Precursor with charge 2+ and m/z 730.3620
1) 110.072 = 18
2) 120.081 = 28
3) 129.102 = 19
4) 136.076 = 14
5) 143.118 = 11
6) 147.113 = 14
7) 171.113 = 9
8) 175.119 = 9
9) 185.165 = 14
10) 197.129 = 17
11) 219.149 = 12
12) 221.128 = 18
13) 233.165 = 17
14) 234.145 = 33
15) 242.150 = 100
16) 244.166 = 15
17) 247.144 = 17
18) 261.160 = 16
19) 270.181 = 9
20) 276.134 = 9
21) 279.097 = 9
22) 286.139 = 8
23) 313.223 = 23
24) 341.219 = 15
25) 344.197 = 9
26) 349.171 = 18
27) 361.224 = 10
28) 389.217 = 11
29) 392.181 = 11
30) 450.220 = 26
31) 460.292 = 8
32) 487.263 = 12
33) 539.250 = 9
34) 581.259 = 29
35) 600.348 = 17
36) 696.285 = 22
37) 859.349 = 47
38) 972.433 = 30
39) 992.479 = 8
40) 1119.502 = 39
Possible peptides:
- AGLVFIYDMTDSK (almost certain)
PTMs: none
Calculated monoisotopic mass: 1458.7065 Da
Precursor mass error: +2.0 ppm
Explained intensity: 76%
Annotation: {"147.113": "y1 +K", "234.145": "y2 +S", "349.171": "y3 +D", "450.220": "y4 +T", "581.259": "y5 +M", "696.285": "y6 +D", "859.349": "y7 +Y", "972.433": "y8 +I", "1119.502": "y9 +F", "242.150": "b3 +AGL", "341.219": "b4 +V", "129.102": "y1-H2O", "313.223": "a4", "143.118": "internal GL-CO", "171.113": "internal GL", "219.149": "internal VF-CO", "233.165": "internal FI-CO", "247.144": "internal VF", "261.160": "internal FI", "270.181": "internal GLV", "279.097": "internal YD", "392.181": "internal IYD", "539.250": "internal FIYD", "120.081": "imm. F", "136.076": "imm. Y"}

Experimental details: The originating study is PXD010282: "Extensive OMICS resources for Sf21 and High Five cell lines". Species listed for the study: Spodoptera frugiperda and Trichoplusia ni. Experimental condition: strain: Sf21; material: cells; extract: tryptic peptides, high pH reversed-phase prefractionated; method: MaxQuant Andromeda peak list, HCD FTMS. Protease used: trypsin. Where isotope peaks gave a fragment's charge, it was converted to its singly charged m/z.